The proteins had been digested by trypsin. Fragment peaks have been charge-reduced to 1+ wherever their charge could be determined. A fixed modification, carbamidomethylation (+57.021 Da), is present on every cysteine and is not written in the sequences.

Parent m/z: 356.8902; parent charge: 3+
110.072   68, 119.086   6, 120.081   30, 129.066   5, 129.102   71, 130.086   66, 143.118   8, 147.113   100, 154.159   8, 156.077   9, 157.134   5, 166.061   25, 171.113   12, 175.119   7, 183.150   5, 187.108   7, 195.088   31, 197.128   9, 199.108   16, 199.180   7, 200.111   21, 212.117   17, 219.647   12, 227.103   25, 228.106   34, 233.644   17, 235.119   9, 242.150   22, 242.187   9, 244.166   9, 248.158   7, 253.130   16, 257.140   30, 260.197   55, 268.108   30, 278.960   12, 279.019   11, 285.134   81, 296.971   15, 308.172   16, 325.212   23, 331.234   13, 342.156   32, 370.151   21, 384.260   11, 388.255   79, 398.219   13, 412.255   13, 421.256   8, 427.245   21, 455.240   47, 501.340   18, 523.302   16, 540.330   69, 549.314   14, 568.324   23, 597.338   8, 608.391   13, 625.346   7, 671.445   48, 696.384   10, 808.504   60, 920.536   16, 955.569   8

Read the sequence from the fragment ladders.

Precursor m/z 356.8902 at 3+ works out to 1067.649 Da neutral mass.

Start at 19.018 (water plus a proton) and follow the y series from the C-terminus:
y1 147.113: +128.095 = K
y2 260.197: +113.084 = L/I
y3 331.234: +71.037 = A
y4 388.255: +57.021 = G
y5 501.340: +113.085 = L/I
y7 671.445: +170.105 = possibly A + V, or G + L/I
y8 808.504: +137.059 = H
y9 955.569: +147.065 = F
Subtract the last y ion from the whole peptide (MH+): 113.09 = L/I

The b series is read from the N-terminus and starts from a proton (1.007):
b? 398.219: +397.212 = a gap, left open
b? 455.240: +57.021 = G
b? 568.324: +113.084 = L/I

The assignment is IFHGLLGALK, and calculation gives its mass as 1067.649 Da. The steps do not tell L from I, so the letters chosen there are not shown by the ladders.

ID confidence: 0.99
Interpreted peaks:
147.113 → y1 +K
260.197 → y2 +L
331.234 → y3 +A
388.255 → y4 +G
501.340 → y5 +L
671.445 → y7 +GL
808.504 → y8 +H
955.569 → y9 +F
398.219 → b3 +IFH
455.240 → b4 +G
568.324 → b5 +L
129.102 → y1-18
130.086 → y1-17
242.187 → y2-18
427.245 → a4
540.330 → a5
129.066 → internal GA
143.118 → internal GL-28
171.113 → internal GL
195.088 → internal HG
242.150 → internal LGA
257.140 → internal FH-28
285.134 → internal FH
308.172 → internal HGL
342.156 → internal FHG
421.256 → internal HGLL
110.072 → imm H
120.081 → imm F